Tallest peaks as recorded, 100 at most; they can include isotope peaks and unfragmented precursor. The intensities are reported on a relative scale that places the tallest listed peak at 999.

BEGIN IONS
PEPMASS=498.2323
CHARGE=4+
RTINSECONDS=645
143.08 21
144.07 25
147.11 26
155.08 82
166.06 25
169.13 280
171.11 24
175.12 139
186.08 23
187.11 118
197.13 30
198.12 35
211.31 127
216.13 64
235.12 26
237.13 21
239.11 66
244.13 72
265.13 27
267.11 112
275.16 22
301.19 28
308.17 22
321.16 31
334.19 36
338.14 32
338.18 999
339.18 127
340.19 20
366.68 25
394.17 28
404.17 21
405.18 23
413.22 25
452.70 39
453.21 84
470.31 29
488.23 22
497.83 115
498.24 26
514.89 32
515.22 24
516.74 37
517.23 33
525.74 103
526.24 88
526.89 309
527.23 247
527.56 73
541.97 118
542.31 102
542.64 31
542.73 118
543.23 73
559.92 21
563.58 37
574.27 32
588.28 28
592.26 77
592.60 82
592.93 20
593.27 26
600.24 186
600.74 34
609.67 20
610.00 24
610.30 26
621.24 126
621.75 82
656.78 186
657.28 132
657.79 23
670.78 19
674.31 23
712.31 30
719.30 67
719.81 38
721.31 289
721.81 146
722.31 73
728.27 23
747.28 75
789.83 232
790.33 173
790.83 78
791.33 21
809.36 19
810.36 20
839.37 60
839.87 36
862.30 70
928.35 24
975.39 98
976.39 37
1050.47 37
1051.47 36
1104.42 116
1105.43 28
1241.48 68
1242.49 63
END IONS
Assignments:
175.12,y1 +R
338.18,y2 +Y
453.21,y3 +D
728.27,y5 +C[Carbamidomethyl]D
928.35,y7 +EA
542.73,y8^2 +R
600.24,y9^2 +N[Deamidated]
656.78,y10^2 +L
721.31,y11^2 +E
789.83,y12^2 +H
526.89,y12^3
839.37,y13^2 +V
559.92,y13^3
592.26,y14^3 +P
216.13,b2 +SK
275.16,b5^2 +PVH
321.16,y2-17
712.31,y11-18^2
198.12,b2-18
498.24,prec^4
169.13,internal PV-28
197.13,internal PV
237.13,internal VH
239.11,internal HE-28
267.11,internal HE
334.19,internal PVH
339.18,y2 isotope
340.19,y2 2nd isotope
527.23,y12^3 isotope
527.56,y12^3 2nd isotope
543.23,y8^2 isotope
600.74,y9^2 isotope
657.28,y10^2 isotope
657.79,y10^2 2nd isotope
721.81,y11^2 isotope
722.31,y11^2 2nd isotope
790.33,y12^2 isotope
790.83,y12^2 2nd isotope
791.33,y12^2 3rd isotope
839.87,y13^2 isotope
Candidate sequences:
- SKPVHELN[Deamidated]REAC[Carbamidomethyl]DDYR, probability 99%
Molecular formula: C82H128N26O30S
Explained intensity: 62%
Cleavages seen: 12 of 15
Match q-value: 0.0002
Source protein: Matrix Gla protein (MGP, P08493)
Species: Homo sapiens
Neutral mass: 1988.900 Da

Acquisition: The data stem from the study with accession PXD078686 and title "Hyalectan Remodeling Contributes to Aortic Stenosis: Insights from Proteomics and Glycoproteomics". Derived from Homo sapiens. Sample conditions: material: aortic valve leaflet; extract: 4 M guanidine hydrochloride extract (core matrisome), deglycosylated. Enzymatic digestion was performed using trypsin. Note that the data were acquired on Q Exactive HF with HCD fragmentation.